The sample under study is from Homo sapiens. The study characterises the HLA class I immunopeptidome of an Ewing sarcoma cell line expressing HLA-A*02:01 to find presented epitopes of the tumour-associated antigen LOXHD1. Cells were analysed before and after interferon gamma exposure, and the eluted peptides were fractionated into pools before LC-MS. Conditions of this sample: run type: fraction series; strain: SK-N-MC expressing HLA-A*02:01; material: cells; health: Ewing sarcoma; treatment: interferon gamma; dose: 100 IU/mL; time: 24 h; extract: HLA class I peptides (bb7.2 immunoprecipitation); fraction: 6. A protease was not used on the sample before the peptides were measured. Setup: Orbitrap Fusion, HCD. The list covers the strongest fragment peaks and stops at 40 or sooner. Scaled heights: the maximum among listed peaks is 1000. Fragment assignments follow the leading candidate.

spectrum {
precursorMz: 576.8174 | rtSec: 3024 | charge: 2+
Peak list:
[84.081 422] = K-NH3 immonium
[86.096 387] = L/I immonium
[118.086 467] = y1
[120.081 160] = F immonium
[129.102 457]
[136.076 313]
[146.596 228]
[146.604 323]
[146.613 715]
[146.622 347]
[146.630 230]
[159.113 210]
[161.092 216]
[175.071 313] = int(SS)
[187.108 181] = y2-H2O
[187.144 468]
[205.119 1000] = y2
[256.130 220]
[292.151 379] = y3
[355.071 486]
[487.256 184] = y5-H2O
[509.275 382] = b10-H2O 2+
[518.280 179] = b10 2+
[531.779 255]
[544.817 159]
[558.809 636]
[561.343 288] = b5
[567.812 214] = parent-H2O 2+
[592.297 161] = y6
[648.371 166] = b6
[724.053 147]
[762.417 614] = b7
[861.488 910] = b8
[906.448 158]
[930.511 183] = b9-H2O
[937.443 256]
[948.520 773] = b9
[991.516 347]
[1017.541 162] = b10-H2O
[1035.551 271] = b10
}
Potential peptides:
- KIFTASNVSSV (confidence 99%)
Modifications: none | Chemical formula: C51H85N13O17 | Intensity explained: 56% | Source protein: Ubiquitin-associated protein 2-like (UBAP2L, Q14157) | Protein positions: 257-267 | Species: Homo sapiens